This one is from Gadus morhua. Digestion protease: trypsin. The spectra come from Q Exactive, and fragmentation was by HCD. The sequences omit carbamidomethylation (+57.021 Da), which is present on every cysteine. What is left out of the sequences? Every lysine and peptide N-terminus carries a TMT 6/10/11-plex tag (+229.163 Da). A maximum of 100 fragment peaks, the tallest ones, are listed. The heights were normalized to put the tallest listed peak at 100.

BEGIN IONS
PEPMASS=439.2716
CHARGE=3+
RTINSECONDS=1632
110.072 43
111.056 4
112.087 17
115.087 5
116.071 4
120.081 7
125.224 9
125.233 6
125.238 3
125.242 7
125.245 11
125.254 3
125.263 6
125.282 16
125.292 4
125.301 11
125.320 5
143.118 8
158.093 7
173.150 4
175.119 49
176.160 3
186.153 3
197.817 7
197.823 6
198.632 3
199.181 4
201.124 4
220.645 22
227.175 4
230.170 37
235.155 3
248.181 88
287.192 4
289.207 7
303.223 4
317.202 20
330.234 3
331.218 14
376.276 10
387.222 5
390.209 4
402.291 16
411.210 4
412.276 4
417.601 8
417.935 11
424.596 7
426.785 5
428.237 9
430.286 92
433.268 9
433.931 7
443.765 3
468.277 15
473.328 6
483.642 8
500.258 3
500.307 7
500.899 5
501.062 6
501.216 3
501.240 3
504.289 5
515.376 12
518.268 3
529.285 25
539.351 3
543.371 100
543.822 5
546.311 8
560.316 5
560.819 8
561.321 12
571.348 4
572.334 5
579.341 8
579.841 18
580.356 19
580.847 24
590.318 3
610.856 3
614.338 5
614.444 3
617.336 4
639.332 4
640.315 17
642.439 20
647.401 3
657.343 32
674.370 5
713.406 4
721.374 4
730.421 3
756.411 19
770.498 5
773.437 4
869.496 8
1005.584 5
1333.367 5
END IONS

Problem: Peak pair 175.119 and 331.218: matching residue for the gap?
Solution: Spacing 156.099 -> arginine (R), residue mass 156.101.

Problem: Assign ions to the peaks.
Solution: y1 +R at 175.119, y2 +R at 331.218, y4 +TN at 546.311, y5 +Q at 674.370, y6 +V at 773.437, y6(2+) at 387.222, y7(2+) +L at 443.765, y8(2+) +L at 500.307, b1 +S at 317.202, b2 +L at 430.286, b3 +L at 543.371, b4 +V at 642.439, b5 +Q at 770.498, b8(2+) +TNR at 571.348, y1-NH3 at 158.093, y3-NH3 at 428.237, y4-NH3 at 529.285, y5-NH3 at 657.343, y6-NH3 at 756.411, y7-NH3 at 869.496, b2-H2O at 412.276, a1 at 289.207, a2 at 402.291, a3 at 515.376, a4 at 614.444, prec-H2O(3+) at 433.268, internal LL-CO at 199.181, internal LL at 227.175, internal QTNR at 500.258, imm. R-NH3 at 112.087, whole tag at 230.170

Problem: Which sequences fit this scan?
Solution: SLLVQTNRR (99%)